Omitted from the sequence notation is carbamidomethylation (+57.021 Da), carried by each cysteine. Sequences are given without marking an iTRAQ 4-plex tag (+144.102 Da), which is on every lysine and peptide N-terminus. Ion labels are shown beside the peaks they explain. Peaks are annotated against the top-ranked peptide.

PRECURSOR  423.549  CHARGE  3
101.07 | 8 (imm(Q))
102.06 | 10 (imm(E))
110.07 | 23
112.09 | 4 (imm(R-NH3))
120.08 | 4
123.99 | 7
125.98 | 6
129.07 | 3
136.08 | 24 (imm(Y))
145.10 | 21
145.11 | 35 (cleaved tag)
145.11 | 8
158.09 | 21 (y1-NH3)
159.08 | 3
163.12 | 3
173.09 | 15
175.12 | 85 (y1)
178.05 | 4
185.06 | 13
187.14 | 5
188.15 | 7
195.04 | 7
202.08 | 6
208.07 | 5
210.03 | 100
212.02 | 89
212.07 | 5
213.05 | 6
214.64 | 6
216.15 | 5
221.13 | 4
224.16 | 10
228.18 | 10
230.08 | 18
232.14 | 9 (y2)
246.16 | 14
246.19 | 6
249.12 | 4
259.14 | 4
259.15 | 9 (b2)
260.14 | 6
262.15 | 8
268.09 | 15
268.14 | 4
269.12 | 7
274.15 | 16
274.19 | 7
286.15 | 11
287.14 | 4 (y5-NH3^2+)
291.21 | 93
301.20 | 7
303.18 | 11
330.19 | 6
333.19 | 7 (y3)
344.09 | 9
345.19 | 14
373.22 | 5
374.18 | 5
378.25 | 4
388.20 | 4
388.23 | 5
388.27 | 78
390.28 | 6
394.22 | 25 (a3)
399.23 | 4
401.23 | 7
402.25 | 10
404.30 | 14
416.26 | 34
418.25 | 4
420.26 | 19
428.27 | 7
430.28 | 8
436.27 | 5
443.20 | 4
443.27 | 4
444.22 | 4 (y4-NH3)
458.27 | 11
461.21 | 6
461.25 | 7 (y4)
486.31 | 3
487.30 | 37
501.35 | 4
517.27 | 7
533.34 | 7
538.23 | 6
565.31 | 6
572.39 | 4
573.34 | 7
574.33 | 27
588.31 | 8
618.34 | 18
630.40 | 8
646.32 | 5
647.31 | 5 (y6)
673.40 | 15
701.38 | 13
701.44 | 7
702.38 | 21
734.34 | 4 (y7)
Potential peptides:
1) GGYISGEQTGR | confident, 99%
Mods: only the fixed ones | Formula: C50[13C]3H85N16[15N]O19 | Matched intensity: 19% | Cleavages seen: 7 of 10 | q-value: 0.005 | Neutral mass: 1267.625 Da

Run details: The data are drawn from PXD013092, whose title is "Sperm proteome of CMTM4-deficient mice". Source organism: Mus musculus. Digestion protease: trypsin. Measured on Q Exactive.